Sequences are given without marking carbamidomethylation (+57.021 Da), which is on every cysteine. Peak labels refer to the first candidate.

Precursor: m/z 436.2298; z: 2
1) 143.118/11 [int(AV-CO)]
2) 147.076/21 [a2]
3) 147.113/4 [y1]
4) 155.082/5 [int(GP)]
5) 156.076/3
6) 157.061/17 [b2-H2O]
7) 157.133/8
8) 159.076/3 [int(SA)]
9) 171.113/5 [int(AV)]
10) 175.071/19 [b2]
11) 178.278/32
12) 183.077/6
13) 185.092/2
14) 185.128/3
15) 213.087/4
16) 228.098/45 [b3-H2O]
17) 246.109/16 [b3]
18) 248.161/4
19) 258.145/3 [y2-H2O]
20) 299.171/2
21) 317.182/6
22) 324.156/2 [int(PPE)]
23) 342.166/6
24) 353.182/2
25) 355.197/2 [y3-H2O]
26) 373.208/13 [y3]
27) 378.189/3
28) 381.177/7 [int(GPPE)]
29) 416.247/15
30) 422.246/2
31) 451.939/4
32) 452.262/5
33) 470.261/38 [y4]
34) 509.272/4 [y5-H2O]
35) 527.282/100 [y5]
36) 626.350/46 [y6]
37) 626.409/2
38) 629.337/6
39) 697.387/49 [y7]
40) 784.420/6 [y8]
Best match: SSAVGPPEK
Confidence: almost certain, 99%
Alternative assignments: n/a
Precursor error: +0.4 ppm
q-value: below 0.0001
Organism: Homo sapiens
Order not shown by the fragments: P7-E8

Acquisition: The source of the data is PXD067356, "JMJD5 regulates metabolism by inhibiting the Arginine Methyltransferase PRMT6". The study covers Homo sapiens and Mus musculus. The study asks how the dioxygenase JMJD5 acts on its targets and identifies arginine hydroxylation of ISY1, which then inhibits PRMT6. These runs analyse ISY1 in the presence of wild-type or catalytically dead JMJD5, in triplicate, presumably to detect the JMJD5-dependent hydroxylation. Sample conditions: genotype: JMJD5 wild type. Cleaved with trypsin. Which instrument and fragmentation? Orbitrap Fusion Lumos and HCD.